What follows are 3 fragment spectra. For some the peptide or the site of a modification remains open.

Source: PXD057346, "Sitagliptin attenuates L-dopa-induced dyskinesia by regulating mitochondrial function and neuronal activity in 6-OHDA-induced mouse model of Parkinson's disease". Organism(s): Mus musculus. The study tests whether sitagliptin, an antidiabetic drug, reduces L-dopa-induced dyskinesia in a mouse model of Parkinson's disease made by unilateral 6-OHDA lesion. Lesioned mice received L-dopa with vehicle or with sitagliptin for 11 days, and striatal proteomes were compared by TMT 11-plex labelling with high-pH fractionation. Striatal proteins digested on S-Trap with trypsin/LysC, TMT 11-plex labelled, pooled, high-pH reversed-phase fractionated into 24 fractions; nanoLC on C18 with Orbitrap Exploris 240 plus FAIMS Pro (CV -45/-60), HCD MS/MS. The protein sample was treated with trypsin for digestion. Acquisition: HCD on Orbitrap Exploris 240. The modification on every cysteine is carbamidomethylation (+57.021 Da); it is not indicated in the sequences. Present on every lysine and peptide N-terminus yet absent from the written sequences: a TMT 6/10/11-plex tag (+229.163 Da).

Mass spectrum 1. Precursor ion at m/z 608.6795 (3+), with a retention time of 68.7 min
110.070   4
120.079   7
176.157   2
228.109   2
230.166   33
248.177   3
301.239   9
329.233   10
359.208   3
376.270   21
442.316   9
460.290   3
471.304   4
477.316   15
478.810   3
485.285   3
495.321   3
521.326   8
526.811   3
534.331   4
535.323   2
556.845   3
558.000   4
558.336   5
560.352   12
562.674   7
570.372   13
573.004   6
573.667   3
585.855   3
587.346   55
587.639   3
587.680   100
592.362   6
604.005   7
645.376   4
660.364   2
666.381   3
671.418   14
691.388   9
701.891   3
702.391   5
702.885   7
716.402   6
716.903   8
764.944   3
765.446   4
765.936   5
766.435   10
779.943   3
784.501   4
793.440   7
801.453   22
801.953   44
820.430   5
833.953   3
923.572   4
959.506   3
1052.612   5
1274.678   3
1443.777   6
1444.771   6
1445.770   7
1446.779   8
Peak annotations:
ion	m/z
parent-CH4SO 3+ isotope	587.680
parent-CH4SO 3+	587.346
intact tag	230.166
y1	376.270
y2	477.316
b4	671.418
b3	570.372
y3-CH4SO	560.352
b1	329.233
y4-CH4SO	691.388
b2	442.316
a1	301.239
y5-CH4SO	820.430
b7-NH3	1052.612
b5	784.501
b6-NH3	923.572
y2-NH3	460.290
b7-NH3 2+	526.811
b7 2+	535.323
Proposed peptide: VLQTLREMM(ox)TK
Conf.: weak
Lower-ranked matches: VLQTLREM(ox)MTK [weak]

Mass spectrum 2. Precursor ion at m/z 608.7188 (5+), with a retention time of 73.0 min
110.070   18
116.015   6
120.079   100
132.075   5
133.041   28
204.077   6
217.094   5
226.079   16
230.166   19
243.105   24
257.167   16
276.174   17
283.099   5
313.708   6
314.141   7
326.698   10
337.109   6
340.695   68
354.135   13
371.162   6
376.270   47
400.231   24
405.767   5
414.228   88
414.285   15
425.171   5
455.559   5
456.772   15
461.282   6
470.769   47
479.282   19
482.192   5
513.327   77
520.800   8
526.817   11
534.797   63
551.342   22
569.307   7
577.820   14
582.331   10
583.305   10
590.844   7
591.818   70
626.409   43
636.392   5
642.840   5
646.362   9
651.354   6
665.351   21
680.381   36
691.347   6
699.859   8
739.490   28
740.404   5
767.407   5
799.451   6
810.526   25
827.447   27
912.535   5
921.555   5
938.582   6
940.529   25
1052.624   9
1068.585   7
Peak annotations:
ion	m/z
immonium F	120.079
b5 2+	414.228
y2	513.327
b8 2+	591.818
b4 2+	340.695
b7 2+	534.797
b6 2+	470.769
y1	376.270
y3	626.409
b4	680.381
y4	739.490
immonium C(cam)	133.041
b5	827.447
y5	810.526
b6	940.529
int(QN)	243.105
b3	551.342
b9 2+	665.351
intact tag	230.166
immonium H	110.070
b3 2+	276.174
y2 2+	257.167
b2	414.285
y7 2+	526.817
b8-NH3 2+	583.305
y8-NH3 2+	582.331
y9-NH3 2+	646.362
y7	1052.624
int(NQA)	314.141
b7	1068.585
y8 2+	590.844
int(NQQ)	371.162
y6	938.582
y3 2+	313.708
a5	799.451
y6-NH3 2+	461.282
y12-NH3 2+	767.407
y6-NH3	921.555
y5 2+	405.767
y11 2+	740.404
a6	912.535
Proposed peptide: LAHEFLQNFCAGNQQNQALLHK
Conf.: very strong
Error: -11.1 ppm

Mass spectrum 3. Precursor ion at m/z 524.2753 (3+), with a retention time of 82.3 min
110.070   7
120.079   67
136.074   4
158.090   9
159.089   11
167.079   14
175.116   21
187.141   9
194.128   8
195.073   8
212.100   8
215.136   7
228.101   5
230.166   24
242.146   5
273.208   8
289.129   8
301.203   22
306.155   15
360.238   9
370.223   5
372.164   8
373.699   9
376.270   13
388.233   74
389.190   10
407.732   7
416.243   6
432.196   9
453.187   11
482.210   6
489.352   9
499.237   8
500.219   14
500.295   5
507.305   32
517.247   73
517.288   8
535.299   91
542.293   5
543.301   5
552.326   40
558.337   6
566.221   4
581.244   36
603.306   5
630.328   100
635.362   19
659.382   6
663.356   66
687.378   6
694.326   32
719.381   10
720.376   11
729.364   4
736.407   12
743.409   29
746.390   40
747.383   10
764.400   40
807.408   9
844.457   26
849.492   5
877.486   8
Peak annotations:
ion	m/z
y5-CH4SO	630.328
b3	535.299
b2	388.233
y4-CH4SO	517.247
immonium F	120.079
b4	663.356
b5	764.400
b5-H2O	746.390
y4	581.244
a3	507.305
y5	694.326
y6-CH4SO	743.409
y7-CH4SO	844.457
intact tag	230.166
b1	301.203
y1	175.116
a4	635.362
y2	306.155
a5	736.407
y3	453.187
y3-CH4SO	389.190
y1-NH3	158.090
int(TL-CO)	187.141
y6	807.408
a2	360.238
b3-H2O	517.288
y2-NH3	289.129
b6	877.486
a1	273.208
int(TL)	215.136
int(IQ)	242.146
a6	849.492
b2-H2O	370.223
Proposed peptide: ASFQTLIQM(ox)MR
Conf.: very strong
Error: -10.8 ppm